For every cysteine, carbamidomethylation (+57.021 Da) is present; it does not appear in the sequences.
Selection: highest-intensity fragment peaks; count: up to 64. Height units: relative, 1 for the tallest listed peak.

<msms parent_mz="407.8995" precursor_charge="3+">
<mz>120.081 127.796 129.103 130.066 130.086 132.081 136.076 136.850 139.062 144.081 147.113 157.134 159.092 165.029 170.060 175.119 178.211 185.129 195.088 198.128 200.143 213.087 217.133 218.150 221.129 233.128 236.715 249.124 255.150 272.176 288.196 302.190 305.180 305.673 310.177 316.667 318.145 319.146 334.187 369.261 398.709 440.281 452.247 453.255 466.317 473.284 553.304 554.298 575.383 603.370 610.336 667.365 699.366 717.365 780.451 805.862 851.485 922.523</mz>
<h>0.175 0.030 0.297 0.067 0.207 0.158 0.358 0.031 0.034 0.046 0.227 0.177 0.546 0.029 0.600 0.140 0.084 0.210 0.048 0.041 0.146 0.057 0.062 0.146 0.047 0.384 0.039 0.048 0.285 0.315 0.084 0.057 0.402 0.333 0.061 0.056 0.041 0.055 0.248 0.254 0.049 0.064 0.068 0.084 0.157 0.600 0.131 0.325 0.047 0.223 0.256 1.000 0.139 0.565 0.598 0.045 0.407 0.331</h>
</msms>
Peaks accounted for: 175.12 [y1]; 473.28 [y4]; 610.34 [y5]; 305.67 [y5++]; 667.37 [y6]; 334.19 [y6++]; 780.45 [y7]; 851.49 [y8]; 922.52 [y9]; 453.26 [y9-NH3++]; 272.18 [a2]; 157.13 [LA-CO internal]; 185.13 [LA internal]; 195.09 [GH internal]; 159.09 [Imm-W]
Best hit: WLAALGHGQLR
Chance of being right: 99%
Share of listed intensity explained: 45%; Bonds covered: 7 of 10; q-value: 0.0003; Protein's organism: Trichoplusia ni

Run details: The study's record names Spodoptera frugiperda and Trichoplusia ni. The sample: strain: High Five; material: cells; extract: tryptic peptides, high pH reversed-phase prefractionated; method: MaxQuant Andromeda peak list, HCD FTMS. Enzymatic digestion was performed using trypsin. These are deconvoluted peaks, so an ion of higher charge, the precursor included, can appear at its 1+ m/z.